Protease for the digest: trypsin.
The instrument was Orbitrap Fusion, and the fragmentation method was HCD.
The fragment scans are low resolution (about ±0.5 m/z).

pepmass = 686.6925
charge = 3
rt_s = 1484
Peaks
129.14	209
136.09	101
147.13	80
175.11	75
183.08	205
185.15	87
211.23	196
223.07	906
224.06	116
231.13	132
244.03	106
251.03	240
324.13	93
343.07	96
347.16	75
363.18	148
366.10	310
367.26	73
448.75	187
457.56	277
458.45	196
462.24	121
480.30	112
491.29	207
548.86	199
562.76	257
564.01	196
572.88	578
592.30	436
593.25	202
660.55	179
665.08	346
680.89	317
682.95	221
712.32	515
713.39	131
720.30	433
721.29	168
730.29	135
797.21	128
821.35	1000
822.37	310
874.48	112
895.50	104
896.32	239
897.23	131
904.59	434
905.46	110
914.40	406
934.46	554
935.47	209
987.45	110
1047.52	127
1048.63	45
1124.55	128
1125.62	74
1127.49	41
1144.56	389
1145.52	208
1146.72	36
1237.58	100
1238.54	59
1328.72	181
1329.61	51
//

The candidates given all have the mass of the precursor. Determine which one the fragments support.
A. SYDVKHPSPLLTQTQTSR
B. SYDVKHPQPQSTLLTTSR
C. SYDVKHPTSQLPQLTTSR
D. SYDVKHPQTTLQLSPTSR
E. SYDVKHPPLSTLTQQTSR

Pick A, SYDVKHPSPLLTQTQTSR.

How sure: confident, 99%
Peak annotations:
136.09 → imm(Y)
175.11 → y(1)
223.07 → a(2)
244.03 → y(2)-H2O
251.03 → b(2)
363.18 → y(3)
366.10 → b(3)
367.26 → b(3) isotope
491.29 → y(4)
562.76 → b(10)(2+)
572.88 → y(10)(2+)
592.30 → y(5)
665.08 → y(12)(2+)
680.89 → parent-H2O(3+)
712.32 → b(6)-H2O
713.39 → b(6)-H2O isotope
720.30 → y(6)
721.29 → y(6) isotope
730.29 → b(6)
797.21 → y(14)(2+)
821.35 → y(7)
822.37 → y(7) isotope
895.50 → y(16)-H2O(2+)
904.59 → y(16)(2+)
914.40 → b(8)
934.46 → y(8)
935.47 → y(8) isotope
1047.52 → y(9)
1048.63 → y(9) isotope
1124.55 → b(10)
1125.62 → b(10) isotope
1127.49 → y(10)-NH3
1144.56 → y(10)
1145.52 → y(10) isotope
1237.58 → b(11)
1238.54 → b(11) isotope
1328.72 → y(12)
1329.61 → y(12) isotope